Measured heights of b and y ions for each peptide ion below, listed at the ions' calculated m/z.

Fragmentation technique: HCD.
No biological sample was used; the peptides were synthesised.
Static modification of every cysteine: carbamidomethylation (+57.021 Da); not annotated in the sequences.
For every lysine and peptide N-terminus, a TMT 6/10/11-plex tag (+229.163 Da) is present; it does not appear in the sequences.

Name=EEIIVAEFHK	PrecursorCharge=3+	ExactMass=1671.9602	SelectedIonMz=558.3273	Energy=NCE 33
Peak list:
257.171: 100.0 = y2++
330.705: 54.0 = y3++
359.213: 4.0 = b1+
376.276: 91.0 = y1+
395.226: 12.0 = y4++
430.745: 23.0 = y5++
480.279: 10.0 = y6++
488.255: 18.0 = b2+
513.335: 92.0 = y2+
536.821: 2.0 = y7++
593.363: 1.0 = y8++
601.339: 60.0 = b3+
649.353: 5.0 = b9++
657.885: 2.0 = y9++
660.403: 36.0 = y3+
714.424: 87.0 = b4+
789.446: 17.0 = y4+
813.492: 40.0 = b5+
860.483: 20.0 = y5+
884.529: 24.0 = b6+
959.551: 6.0 = y6+
1013.572: 30.0 = b7+
1160.640: 7.0 = b8+

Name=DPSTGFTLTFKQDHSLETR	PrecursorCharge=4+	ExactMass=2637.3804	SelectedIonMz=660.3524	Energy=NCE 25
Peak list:
175.119: 11.1 = y1+
276.167: 45.8 = y2+
345.197: 13.9 = b1+
371.696: 12.5 = y6++
442.250: 5.6 = b2+
493.239: 4.2 = y8++
497.270: 5.6 = y10+++
518.293: 6.9 = y4+
529.282: 6.9 = b3+
530.953: 11.1 = y11+++
568.647: 16.7 = y12+++
602.330: 34.7 = y13+++
605.325: 22.2 = y5+
630.330: 16.7 = b4+
651.353: 30.6 = y14+++
670.360: 13.9 = y15+++
671.867: 22.2 = y9++
678.695: 12.5 = b14+++
687.351: 45.8 = b5+
707.705: 9.7 = b15+++
742.384: 20.8 = y6+
745.402: 52.8 = y10++
765.404: 18.1 = y18+++
788.414: 54.2 = b17+++
795.925: 100.0 = y11++
827.466: 12.5 = b11++
834.419: 43.1 = b6+
852.468: 48.6 = y12++
902.991: 43.1 = y13++
935.467: 30.6 = b7+
949.009: 22.2 = b13++
976.526: 6.9 = y14++
985.470: 12.5 = y8+
1005.036: 6.9 = y15++
1048.551: 11.1 = b8+

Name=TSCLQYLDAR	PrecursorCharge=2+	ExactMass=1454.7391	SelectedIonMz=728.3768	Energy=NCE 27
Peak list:
175.119: 7.0 = y1+
246.156: 100.0 = y2+
331.218: 6.0 = b1+
361.183: 3.0 = y3+
474.267: 1.0 = y4+
578.281: 2.0 = b3+
637.330: 2.0 = y5+
691.365: 4.0 = b4+
765.389: 2.0 = y6+
819.423: 6.0 = b5+
982.487: 4.0 = b6+
1038.504: 1.0 = y8+
1095.571: 3.0 = b7+
1125.536: 3.0 = y9+
1210.598: 34.0 = b8+
1281.635: 2.0 = b9+

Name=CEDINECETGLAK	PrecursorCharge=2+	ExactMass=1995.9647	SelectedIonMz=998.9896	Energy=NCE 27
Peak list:
376.276: 58.0 = y1+
390.201: 17.0 = b1+
447.313: 44.0 = y2+
519.243: 22.0 = b2+
560.397: 8.0 = y3+
617.418: 25.0 = y4+
634.270: 100.0 = b3+
718.466: 26.0 = y5+
747.354: 29.0 = b4+
847.509: 9.0 = y6+
861.397: 16.0 = b5+
1007.539: 26.0 = y7+
1136.582: 10.0 = y8+
1150.471: 5.0 = b7+
1250.625: 18.0 = y9+
1279.513: 14.0 = b8+
1363.709: 26.0 = y10+
1380.561: 6.0 = b9+
1437.582: 4.0 = b10+
1478.736: 6.0 = y11+
1550.666: 10.0 = b11+
1607.778: 4.0 = y12+
1621.703: 8.0 = b12+

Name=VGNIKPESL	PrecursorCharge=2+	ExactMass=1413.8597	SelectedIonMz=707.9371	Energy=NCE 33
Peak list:
329.239: 35.0 = b1+
386.260: 9.0 = b2+
445.229: 13.0 = y4+
485.826: 100.0 = b5++
500.303: 13.0 = b3+
534.352: 3.0 = b6++
598.874: 73.0 = b7++
613.387: 14.0 = b4+
642.390: 38.0 = b8++
802.487: 15.0 = y5+
915.571: 5.0 = y6+
970.645: 8.0 = b5+
1029.614: 3.0 = y7+
1086.636: 22.0 = y8+

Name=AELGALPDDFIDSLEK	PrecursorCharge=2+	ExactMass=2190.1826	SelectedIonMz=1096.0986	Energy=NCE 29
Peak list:
301.207: 13.8 = b1+
376.276: 27.6 = y1+
430.250: 20.7 = b2+
505.318: 13.8 = y2+
543.334: 27.6 = b3+
600.355: 6.9 = b4+
671.393: 51.7 = b5+
705.434: 44.8 = y4+
784.477: 100.0 = b6+
820.461: 13.8 = y5+
933.545: 6.9 = y6+
996.556: 24.1 = b8+
1080.614: 34.5 = y7+
1111.583: 34.5 = b9+
1195.641: 24.1 = y8+
1371.736: 10.3 = b11+
1407.720: 100.0 = y10+
1486.763: 31.0 = b12+
1520.805: 17.2 = y11+
1591.842: 3.4 = y12+
1648.863: 17.2 = y13+
1761.947: 6.9 = y14+
1815.921: 13.8 = b15+

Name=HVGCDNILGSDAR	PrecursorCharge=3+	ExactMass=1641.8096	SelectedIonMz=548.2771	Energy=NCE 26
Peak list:
175.119: 2.0 = y1+
246.156: 20.0 = y2+
309.664: 3.0 = y6++
342.178: 3.0 = b4++
367.229: 4.0 = b1+
399.692: 17.0 = b5++
456.713: 100.0 = b6++
466.298: 4.0 = b2+
505.237: 62.0 = y5+
513.255: 60.0 = b7++
523.319: 2.0 = b3+
569.797: 7.0 = b8++
598.308: 2.0 = b9++
618.321: 63.0 = y6+
683.350: 1.0 = b4+
699.338: 2.0 = b11++
731.405: 5.0 = y7+
798.377: 3.0 = b5+
845.448: 2.0 = y8+
912.419: 9.0 = b6+
960.474: 1.0 = y9+
1025.504: 3.0 = b7+

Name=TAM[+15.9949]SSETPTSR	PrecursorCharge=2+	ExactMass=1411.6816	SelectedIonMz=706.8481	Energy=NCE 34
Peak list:
175.119: 52.0 = y1+
331.218: 50.0 = b1+
402.255: 34.0 = b2+
460.251: 38.0 = y4+
549.290: 12.0 = b3+
561.299: 100.0 = y5+
636.322: 13.0 = b4+
777.374: 29.0 = y7+
852.397: 49.0 = b6+
864.406: 30.0 = y8+
953.445: 39.0 = b7+
1082.478: 17.0 = y10+
1238.577: 10.0 = b10+

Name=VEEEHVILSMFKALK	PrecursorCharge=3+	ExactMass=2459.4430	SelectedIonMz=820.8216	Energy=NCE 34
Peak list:
329.239: 36.0 = b1+
376.276: 80.0 = y1+
427.216: 100.0 = b5++
458.281: 23.0 = b2+
459.331: 17.0 = y4++
476.750: 74.0 = b6++
489.360: 40.0 = y2+
532.865: 20.0 = y5++
533.293: 29.0 = b7++
560.397: 47.0 = y3+
587.324: 31.0 = b3+
589.835: 12.0 = b8++
598.385: 19.0 = y6++
633.351: 12.0 = b9++
641.901: 26.0 = y7++
698.444: 29.0 = y8++
716.366: 73.0 = b4+
754.986: 49.0 = y9++
804.520: 24.0 = y10++
853.425: 63.0 = b5+
873.049: 29.0 = y11++
917.655: 23.0 = y4+
937.571: 21.0 = y12++
951.034: 34.0 = b12++
952.494: 47.0 = b6+
986.553: 31.0 = b13++
1002.092: 16.0 = y13++
1043.095: 28.0 = b14++
1064.723: 21.0 = y5+
1065.578: 33.0 = b7+
1066.613: 42.0 = y14++
1178.662: 22.0 = b8+
1195.764: 14.0 = y6+
1265.694: 14.0 = b9+
1282.796: 46.0 = y7+
1395.880: 37.0 = y8+
1508.964: 21.0 = y9+
1543.803: 8.0 = b11+

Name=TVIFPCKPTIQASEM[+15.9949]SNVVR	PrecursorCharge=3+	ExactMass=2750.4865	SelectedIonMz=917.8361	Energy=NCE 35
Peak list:
175.119: 41.0 = y1+
274.187: 4.0 = y2+
331.218: 52.0 = b1+
373.256: 4.0 = y3+
430.286: 79.0 = b2+
487.299: 12.0 = y4+
543.370: 100.0 = b3+
574.331: 12.0 = y5+
652.894: 72.0 = b7++
690.439: 83.0 = b4+
701.420: 3.0 = b8++
721.366: 4.0 = y6+
751.944: 25.0 = b9++
808.486: 20.0 = b10++
872.515: 27.0 = b11++
908.034: 13.0 = b12++
937.441: 4.0 = y8+
947.522: 9.0 = b6+
951.550: 14.0 = b13++
1008.478: 6.0 = y9+
1016.071: 15.0 = b14++
1031.535: 17.0 = y16++
1105.069: 8.0 = y17++
1136.536: 9.0 = y10+
1249.620: 5.0 = y11+
1304.780: 4.0 = b7+
1447.721: 13.0 = y13+